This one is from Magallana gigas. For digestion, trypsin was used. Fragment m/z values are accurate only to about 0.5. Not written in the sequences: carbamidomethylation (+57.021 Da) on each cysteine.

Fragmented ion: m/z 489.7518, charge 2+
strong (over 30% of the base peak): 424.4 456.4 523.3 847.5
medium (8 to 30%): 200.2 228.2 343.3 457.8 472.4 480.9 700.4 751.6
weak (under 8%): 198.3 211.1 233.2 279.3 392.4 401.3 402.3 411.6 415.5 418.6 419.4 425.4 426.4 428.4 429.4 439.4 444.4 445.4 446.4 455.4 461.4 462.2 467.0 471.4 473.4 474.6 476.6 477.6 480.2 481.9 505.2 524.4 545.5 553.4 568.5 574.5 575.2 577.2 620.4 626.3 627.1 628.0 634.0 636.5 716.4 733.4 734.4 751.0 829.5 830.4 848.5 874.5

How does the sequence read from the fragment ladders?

For precursor m/z 489.7518 and charge 2+: neutral mass 977.489 Da.

y series read C-terminus first; origin at water plus a proton (19.018):
y2 279.3: +260.3 = a gap that may be E + M, or F + L/I, or L/I + M(+15.99), or P + Y (this step gives no order)
y3 426.4: +147.1 = F
y4 523.3: +96.9 = P
y5 636.5: +113.2 = L/I
y6 751.6: +115.1 = D
From the last y ion up to MH+: 226.9 = a gap that may be A + R, or K/Q + V, or L/I + N (this step gives no order)

b ions read from the N-terminal end; the starting point is a proton (1.007):
b2 228.2: +227.2 = a gap that may be A + R, or K/Q + V, or L/I + N (this step gives no order)
b3 343.3: +115.1 = D
b4 456.4: +113.1 = L/I
b5 553.4: +97.0 = P
b6 700.4: +147.0 = F
b7 847.5: +147.1 = perhaps F, or M(+15.99)
From: last b ion; to: whole peptide (MH+ - H2O); difference: 113.0 = L/I

That gives <gap 227.2>DLPF<gap 147.1>L; these steps do not settle the rest. L stands for leucine or isoleucine, which have the same mass.

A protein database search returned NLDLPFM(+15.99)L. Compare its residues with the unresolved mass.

227.2 = NL (calculated 227.127)
147.1 = M(+15.99) (calculated 147.035)
Whole peptide: calculated 977.489 Da, measured 977.489.

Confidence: near certain, 99%
Assignments: a(2) = 200.2, b(2) = 228.2, y(2) = 279.3, b(3) = 343.3, y(3) = 426.4, b(4) = 456.4, precursor-H2O++ = 480.9, y(4) = 523.3, y(4) isotope = 524.4, b(5) = 553.4, y(5) = 636.5, b(6) = 700.4, y(6) = 751.6, b(7)-H2O = 829.5, b(7)-NH3 = 830.4, b(7) = 847.5, b(7) isotope = 848.5